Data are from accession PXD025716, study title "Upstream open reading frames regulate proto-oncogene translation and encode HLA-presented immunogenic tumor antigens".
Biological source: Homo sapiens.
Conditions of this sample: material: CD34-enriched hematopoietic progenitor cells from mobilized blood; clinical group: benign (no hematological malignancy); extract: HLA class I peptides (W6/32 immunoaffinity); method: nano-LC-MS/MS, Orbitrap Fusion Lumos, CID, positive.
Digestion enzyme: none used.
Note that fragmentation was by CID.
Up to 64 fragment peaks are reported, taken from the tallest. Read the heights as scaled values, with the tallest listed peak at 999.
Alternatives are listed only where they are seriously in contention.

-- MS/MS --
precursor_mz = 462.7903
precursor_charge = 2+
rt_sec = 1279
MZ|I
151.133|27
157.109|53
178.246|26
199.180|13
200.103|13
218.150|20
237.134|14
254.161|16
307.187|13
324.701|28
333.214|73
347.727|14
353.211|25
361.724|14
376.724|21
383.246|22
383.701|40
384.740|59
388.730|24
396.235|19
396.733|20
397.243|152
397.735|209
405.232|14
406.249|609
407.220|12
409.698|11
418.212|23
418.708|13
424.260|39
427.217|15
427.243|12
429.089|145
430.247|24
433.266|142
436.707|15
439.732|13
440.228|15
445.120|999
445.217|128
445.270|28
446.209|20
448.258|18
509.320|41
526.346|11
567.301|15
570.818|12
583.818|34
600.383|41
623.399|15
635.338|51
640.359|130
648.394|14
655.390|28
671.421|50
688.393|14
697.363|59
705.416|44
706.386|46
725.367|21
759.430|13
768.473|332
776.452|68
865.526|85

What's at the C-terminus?
L/I = leucine or isoleucine.

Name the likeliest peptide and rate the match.
RPAALRGAL
Reliability: 0.99

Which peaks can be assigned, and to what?
ion	m/z
b2-NH3	237.134
b2	254.161
b3-H2O	307.187
b6-NH3^2+	324.701
b6^2+	333.214
b7-NH3^2+	353.211
b7^2+	361.724
y8^2+	384.740
b8-NH3^2+	388.730
b4	396.235
b8^2+	397.243
b5	509.320
y6	600.383
b6-NH3	648.394
y7	671.421
b7-NH3	705.416
y8	768.473
b8-NH3	776.452

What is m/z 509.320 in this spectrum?
The identity of the m/z 509.320 peak is b5: the first 5 residues (RPAAL), charge 1+.